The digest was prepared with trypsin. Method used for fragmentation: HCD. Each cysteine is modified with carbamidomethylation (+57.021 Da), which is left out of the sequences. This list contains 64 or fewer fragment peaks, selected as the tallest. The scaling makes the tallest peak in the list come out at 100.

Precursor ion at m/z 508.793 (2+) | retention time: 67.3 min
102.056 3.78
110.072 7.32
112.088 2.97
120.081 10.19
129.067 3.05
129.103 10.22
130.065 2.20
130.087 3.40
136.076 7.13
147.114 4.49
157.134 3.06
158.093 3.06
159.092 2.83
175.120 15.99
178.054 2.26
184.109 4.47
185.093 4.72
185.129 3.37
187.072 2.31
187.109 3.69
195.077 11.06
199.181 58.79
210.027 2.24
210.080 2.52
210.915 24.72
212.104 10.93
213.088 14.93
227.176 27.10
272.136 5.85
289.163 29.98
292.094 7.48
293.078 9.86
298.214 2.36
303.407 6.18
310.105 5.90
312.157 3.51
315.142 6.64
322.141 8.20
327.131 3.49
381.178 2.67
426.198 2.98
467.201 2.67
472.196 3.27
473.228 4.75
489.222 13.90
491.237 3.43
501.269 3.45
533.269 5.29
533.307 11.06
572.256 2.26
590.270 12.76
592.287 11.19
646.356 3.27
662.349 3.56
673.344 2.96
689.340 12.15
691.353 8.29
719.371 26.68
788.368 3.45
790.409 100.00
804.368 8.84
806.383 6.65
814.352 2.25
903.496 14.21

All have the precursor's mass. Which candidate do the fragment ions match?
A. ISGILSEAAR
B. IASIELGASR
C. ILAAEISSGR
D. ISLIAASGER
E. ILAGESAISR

E, sequence ILAGESAISR. The number of matched b and y ions is 4 for A, 3 for B, 6 for C, 2 for D and 8 for E.

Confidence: 99%
Explained peaks: 102.06 (Imm-E); 112.09 (Imm-R-NH3); 129.07 (int(AG)); 157.13 (int(LA-CO)); 158.09 (y1-NH3); 175.12 (y1); 185.13 (int(LA)); 187.07 (int(GE)); 199.18 (a2); 227.18 (b2); 298.21 (b3); 533.31 (y5); 662.35 (y6); 719.37 (y7); 790.41 (y8); 903.50 (y9)